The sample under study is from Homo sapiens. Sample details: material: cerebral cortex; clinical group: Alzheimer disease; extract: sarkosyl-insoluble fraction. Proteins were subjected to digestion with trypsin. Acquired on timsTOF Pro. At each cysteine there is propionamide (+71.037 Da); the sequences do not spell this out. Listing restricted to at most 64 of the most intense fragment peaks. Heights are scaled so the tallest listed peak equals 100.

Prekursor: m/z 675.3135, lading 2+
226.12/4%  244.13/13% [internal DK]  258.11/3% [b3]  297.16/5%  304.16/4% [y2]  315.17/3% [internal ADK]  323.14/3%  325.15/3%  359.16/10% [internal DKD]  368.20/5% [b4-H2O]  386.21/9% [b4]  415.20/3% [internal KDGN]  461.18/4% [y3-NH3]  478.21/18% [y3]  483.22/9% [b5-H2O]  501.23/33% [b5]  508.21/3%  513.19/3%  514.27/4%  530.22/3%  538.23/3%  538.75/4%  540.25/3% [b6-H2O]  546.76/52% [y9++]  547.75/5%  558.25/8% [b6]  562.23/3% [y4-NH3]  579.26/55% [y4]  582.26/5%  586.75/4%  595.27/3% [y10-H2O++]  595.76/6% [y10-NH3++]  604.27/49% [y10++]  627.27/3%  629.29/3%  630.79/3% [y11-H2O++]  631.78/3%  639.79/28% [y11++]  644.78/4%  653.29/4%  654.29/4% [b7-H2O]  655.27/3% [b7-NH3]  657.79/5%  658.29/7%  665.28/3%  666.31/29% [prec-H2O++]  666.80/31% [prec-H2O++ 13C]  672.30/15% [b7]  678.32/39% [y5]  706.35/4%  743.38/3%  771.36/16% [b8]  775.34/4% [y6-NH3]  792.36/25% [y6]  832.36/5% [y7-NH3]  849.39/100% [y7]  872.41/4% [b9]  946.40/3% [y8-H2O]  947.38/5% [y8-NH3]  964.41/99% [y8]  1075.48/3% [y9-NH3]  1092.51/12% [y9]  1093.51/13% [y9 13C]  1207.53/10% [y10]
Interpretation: AADKDGNVTCER (99%)
Molecular formula: C52H88N18O22S
Precursor error: +6.2 ppm
Protein: Fascin (FSCN1, Q16658)
Protein positions: 71-82